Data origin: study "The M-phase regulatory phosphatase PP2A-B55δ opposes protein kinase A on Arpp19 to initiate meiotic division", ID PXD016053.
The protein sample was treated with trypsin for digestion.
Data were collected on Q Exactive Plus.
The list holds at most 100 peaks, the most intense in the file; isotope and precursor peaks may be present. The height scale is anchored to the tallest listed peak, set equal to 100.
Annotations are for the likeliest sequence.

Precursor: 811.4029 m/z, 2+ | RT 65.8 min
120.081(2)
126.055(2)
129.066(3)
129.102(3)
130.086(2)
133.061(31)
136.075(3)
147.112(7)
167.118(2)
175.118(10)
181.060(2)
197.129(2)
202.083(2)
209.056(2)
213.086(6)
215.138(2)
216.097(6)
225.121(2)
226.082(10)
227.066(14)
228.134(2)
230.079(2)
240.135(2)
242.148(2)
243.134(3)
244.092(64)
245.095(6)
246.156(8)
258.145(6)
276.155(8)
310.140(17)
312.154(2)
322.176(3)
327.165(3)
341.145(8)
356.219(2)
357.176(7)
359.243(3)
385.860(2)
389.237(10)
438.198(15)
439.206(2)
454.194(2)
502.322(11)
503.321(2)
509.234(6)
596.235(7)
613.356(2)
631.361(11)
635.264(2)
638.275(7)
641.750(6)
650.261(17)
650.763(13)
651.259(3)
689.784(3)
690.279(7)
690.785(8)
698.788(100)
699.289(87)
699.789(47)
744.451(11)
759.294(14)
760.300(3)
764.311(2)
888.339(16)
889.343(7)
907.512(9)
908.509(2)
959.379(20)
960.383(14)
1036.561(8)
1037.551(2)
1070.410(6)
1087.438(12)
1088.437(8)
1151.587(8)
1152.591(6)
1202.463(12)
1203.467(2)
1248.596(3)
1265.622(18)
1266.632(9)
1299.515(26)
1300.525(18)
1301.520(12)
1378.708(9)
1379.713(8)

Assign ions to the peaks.
y(1) at 147.11, y(2) at 276.16, y(3) at 389.24, y(4) at 502.32, y(5) at 631.36, y(6) at 744.45, y(7) at 907.51, y(8) at 1036.56, y(9) at 1151.59, y(10) at 1265.62, y(11) at 1378.71, b(2) at 244.09, b(3) at 357.18, y(1)-H2O at 129.10, y(1)-NH3 at 130.09, y(2)-H2O at 258.15, y(5)-H2O at 613.36, y(10)-NH3 at 1248.60, b(2)-H2O at 226.08, b(2)-NH3 at 227.07, b(4)-NH3 at 454.19, a(2) at 216.10, int LEL at 356.22, imm Y at 136.08, b(2) 13C at 245.10, y(4) 13C at 503.32, y(7) 13C at 908.51, y(9) 13C at 1152.59, y(10) 13C at 1266.63, y(11) 13C at 1379.71

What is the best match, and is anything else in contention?
DQLNDEYLELLEK (confident)

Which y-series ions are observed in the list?
y1, y2, y3, y4, y5, y6, y7, y8, y9, y10 and y11.

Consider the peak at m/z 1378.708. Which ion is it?
The annotation at m/z 1378.708 is y(11), which stands for the last 11 residues (LNDEYLELLEK), charge 1+.